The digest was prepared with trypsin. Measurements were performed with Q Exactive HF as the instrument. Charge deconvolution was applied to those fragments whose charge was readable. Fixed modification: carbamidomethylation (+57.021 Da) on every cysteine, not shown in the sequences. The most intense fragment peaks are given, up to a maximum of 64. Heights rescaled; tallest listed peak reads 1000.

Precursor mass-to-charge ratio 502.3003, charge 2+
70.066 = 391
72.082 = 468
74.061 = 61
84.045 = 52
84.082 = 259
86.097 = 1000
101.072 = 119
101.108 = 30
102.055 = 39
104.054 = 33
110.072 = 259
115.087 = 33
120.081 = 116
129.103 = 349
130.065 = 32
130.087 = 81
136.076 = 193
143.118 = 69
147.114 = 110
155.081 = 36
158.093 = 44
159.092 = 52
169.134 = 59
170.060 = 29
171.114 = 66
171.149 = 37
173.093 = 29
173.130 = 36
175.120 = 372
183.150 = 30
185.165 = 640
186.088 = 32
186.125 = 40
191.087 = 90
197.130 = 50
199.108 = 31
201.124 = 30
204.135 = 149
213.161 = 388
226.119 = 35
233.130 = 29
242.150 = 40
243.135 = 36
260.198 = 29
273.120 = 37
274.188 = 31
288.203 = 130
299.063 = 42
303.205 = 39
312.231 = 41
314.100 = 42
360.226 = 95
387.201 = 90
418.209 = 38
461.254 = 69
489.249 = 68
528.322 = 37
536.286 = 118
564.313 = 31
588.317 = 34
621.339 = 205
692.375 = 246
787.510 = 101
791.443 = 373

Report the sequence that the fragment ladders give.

Neutral precursor mass: 1002.586 Da, from m/z 502.3003 at charge 2+.

Reading from the C-terminal end, the y series starts at water plus a proton (19.018):
y1 147.114: +128.096 = K
y2 204.135: +57.021 = G
y3 303.205: +99.070 = V
y4 360.226: +57.021 = G
y6 564.313: +204.087 = a mass that would fit F + G
y7 621.339: +57.026 = G
y8 692.375: +71.036 = A
y9 791.443: +99.068 = V
Intact peptide (MH+) less the final y ion: 212.15 = a mass that would fit L/I + V

b ladder as read from the N-terminus, with a proton (1.007) as the base:
b2 213.161: +212.154 = a mass that would fit L/I + V
b3 312.231: +99.070 = V

These singly charged ions give only part of the sequence: (212.154 Da)VAG(204.087 Da)GVGK.

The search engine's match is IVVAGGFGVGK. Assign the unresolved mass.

212.154 Da is IV, whose residues add up to 212.152.
204.087 Da is GF, whose residues add up to 204.090.
The whole peptide comes to 1002.586 Da, against 1002.586 measured.

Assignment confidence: very strong, 99%
Peak labels:
72.082,immonium V
84.082,immonium K-NH3
86.097,immonium L/I
101.108,immonium K
120.081,immonium F
129.103,y1-H2O
130.087,y1-NH3
143.118,int VA-CO
147.114,y1
171.114,int VA
185.165,a2
186.088,int AGG
186.125,y2-H2O
204.135,y2
213.161,b2
303.205,y3
312.231,b3
360.226,y4
564.313,y6
621.339,y7
692.375,y8
791.443,y9